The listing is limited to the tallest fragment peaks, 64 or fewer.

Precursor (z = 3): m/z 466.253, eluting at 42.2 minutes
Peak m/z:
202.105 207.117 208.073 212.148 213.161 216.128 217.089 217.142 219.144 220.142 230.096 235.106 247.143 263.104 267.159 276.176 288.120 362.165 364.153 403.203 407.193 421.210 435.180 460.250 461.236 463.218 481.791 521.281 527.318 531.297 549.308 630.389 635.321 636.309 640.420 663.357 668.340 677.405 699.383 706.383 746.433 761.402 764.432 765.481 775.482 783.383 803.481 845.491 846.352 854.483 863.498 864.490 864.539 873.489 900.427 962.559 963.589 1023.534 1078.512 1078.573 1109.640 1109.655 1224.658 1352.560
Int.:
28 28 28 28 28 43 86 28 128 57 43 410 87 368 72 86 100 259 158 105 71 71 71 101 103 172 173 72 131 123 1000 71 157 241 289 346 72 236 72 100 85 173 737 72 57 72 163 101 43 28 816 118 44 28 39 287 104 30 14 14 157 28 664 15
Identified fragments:
549.308,y5
677.405,y6 +K
764.432,y7 +S
863.498,y8 +V
962.559,y9 +V
481.791,y9++
1109.640,y10 +F
1224.658,y11 +D
663.357,y12++ +T
288.120,b3 +ATD
435.180,b4 +F
531.297,y5-H2O
746.433,y7-H2O
845.491,y8-H2O
407.193,a4
460.250,precursor-H2O+++
235.106,int(DF-CO)
247.143,int(FV)
263.104,int(DF)
364.153,int(TDF)
463.218,int(TDFV)
Rank 1: ATDFVVSKPGTFK 99%
Chemical formula: C65H101N15O19 | Calculated monoisotopic mass: 1395.7398 Da | Intensity explained: 64% | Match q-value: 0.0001 | Measured neutral mass: 1395.737 Da | Order taken from the database: P9-K13

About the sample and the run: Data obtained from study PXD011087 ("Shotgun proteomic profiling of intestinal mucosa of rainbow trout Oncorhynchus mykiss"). This one is from Oncorhynchus mykiss. Conditions of this sample: material: posterior intestinal mucosa; treatment: Yersinia ruckeri biotype 1 (CSF007-82) bath exposure; time: 3 days post exposure; extract: FASP tryptic digest. Proteins were subjected to digestion with trypsin. The instrument in this experiment was TripleTOF 5600.